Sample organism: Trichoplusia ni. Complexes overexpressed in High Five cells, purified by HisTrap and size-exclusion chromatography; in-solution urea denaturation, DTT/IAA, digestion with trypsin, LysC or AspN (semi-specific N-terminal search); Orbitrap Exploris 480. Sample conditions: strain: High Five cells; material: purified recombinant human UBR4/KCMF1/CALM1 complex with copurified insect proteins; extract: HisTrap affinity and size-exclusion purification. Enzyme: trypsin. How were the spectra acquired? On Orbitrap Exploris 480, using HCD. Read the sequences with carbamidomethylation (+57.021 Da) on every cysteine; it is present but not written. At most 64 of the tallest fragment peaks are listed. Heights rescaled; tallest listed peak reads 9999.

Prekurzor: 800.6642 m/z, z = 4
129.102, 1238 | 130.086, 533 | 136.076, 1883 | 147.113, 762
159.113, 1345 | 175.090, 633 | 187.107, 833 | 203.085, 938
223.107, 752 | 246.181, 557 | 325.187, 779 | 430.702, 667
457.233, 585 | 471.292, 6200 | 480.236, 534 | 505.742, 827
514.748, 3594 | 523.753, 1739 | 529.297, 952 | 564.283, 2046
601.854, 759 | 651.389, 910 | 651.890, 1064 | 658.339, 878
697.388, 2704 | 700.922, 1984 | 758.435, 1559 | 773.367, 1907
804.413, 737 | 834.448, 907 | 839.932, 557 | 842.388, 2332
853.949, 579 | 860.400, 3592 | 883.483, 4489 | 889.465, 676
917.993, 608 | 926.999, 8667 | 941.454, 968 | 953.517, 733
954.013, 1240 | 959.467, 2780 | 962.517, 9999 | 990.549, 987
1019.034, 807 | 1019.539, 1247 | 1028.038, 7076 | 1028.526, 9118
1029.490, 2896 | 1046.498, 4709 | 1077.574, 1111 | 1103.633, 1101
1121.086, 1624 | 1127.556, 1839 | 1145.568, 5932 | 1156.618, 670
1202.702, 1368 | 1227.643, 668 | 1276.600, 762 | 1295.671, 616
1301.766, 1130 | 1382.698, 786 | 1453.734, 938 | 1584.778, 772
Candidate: KGETLEDSVSVMASYSDVVVLRHPEPGAVK
Match confidence: 99%
Modified residues: none
Precursor error: +1.4 ppm
Explained intensity: 83%
Cleavages seen: 22 of 29
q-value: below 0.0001
Source protein: Beta-galactosidase (LOC113504558, A0A7E5WQU6)
Measured neutral mass: 3198.628 Da
Matched peaks: y1-H2O (129.102); y1-NH3 (130.086); Y immonium (136.076); y1 (147.113); y3^2 (159.113); MA-CO internal (175.090); SV internal (187.107); MA internal (203.085); y2 (246.181); PGAV internal (325.187); b8^2 (430.702); y5 (471.292); b9^2 (480.236); b10-H2O^2 (514.748); b10^2 (523.753); b5 (529.297); b11-H2O^2 (564.283); y11^2 (601.854); y12^2 (651.389); y12^2 iso1 (651.890); b6 (658.339); y7 (697.388); y13^2 (700.922); y14^2 (758.435); b7 (773.367); y8 (834.448); b8-H2O (842.388); b8 (860.400); y16^2 (883.483); y17-H2O^2 (917.993); y17^2 (926.999); b9-H2O (941.454); y18-H2O^2 (953.517); y18-NH3^2 (954.013); b9 (959.467); y18^2 (962.517); y9 (990.549); y19-H2O^2 (1019.034); y19-H2O^2 iso1 (1019.539); y19^2 (1028.038); b10 (1046.498); y20^2 (1077.574); y10 (1103.633); y21^2 (1121.086); b11-H2O (1127.556); b11 (1145.568); y11 (1202.702); b12 (1276.600); y12 (1301.766)